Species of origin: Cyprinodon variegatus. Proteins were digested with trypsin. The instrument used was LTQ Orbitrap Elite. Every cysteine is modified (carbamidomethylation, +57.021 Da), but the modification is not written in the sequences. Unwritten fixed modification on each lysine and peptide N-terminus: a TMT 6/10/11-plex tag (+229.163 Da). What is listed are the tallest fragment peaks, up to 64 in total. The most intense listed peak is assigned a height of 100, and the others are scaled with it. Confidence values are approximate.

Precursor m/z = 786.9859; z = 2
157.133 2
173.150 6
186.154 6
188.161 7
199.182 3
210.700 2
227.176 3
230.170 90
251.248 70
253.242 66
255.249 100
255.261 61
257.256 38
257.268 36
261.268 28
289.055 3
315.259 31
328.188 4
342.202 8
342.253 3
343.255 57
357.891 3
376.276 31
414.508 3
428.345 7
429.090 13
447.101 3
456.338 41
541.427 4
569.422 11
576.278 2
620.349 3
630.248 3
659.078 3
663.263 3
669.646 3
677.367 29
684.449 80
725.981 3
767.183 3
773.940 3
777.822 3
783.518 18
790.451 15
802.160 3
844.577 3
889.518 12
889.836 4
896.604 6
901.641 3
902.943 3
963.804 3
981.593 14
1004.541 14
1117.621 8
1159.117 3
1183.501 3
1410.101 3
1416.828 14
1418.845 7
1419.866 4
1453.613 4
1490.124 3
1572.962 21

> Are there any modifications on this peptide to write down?
Negative.

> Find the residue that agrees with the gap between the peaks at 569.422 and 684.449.
Observed difference: 115.027. Matching residue: aspartate (D). Residue mass: 115.027.

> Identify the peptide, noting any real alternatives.
LLIDVIGEDK - 0.99

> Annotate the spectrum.
376.276 (y1), 620.349 (y3), 677.367 (y4), 790.451 (y5), 889.518 (y6), 1004.541 (y7), 1117.621 (y8), 343.255 (b1), 456.338 (b2), 569.422 (b3), 684.449 (b4), 783.518 (b5), 896.604 (b6), 315.259 (a1), 428.345 (a2), 541.427 (a3), 1572.962 (p), 328.188 (int. IDV), 342.202 (int. LID), 230.170 (whole tag)

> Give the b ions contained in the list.
b1, b2, b3, b4, b5 and b6.